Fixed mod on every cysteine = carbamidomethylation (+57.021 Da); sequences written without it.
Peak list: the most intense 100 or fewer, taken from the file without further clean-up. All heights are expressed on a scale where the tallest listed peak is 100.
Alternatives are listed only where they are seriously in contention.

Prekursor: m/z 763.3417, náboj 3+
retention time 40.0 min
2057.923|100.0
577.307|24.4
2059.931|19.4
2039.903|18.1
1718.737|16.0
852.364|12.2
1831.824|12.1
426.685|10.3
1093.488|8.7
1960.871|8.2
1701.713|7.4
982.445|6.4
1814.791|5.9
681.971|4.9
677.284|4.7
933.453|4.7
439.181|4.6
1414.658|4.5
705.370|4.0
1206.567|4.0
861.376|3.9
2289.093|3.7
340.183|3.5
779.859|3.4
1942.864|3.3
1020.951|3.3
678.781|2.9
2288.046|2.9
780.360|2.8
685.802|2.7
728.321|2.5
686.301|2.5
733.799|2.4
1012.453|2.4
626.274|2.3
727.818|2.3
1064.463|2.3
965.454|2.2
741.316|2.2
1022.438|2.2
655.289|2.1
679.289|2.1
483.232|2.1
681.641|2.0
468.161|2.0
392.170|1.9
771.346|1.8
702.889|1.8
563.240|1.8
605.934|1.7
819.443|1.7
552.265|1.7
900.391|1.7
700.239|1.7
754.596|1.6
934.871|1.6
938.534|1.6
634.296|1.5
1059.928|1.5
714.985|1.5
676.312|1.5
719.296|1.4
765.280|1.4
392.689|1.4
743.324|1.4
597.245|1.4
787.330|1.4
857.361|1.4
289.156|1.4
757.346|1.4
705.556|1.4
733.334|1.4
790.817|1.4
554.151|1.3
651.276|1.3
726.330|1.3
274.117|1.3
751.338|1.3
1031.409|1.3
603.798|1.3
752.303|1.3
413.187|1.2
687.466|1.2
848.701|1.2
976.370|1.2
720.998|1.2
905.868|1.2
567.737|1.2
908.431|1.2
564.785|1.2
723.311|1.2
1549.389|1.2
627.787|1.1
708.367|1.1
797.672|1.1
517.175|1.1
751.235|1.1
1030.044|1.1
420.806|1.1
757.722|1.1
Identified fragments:
577.31: y5
289.16: y5++
705.37: y6 +Q
933.45: y8 +NN
1093.49: y9 +C
1206.57: y10 +I
1414.66: y12 +HA
779.86: y14++ +GS
1718.74: y15 +C
1831.82: y16 +I
1960.87: y17 +E
2057.92: y18 +P
787.33: b7
771.35: y14-NH3++
1701.71: y15-NH3
1814.79: y16-NH3
1942.86: y17-H2O
2039.90: y18-H2O
1020.95: y18-NH3++
439.18: b4-H2O
552.27: b5-H2O
757.35: parent-H2O+++
340.18: internal PEI
780.36: y14++ iso1
Assignment: ETPEICGSHAICNNQPGTFR
Match probability: 0.99
Also possible: n/a
Modifications: only the fixed ones
Chemical formula: C94H146N30O33S2
Calculated mass: 2287.0110 Da
Precursor mass error: -3.4 ppm
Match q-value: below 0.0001

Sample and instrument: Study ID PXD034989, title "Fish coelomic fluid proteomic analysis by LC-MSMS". Enzyme used for proteolysis: trypsin. Note that the instrument was timsTOF Pro.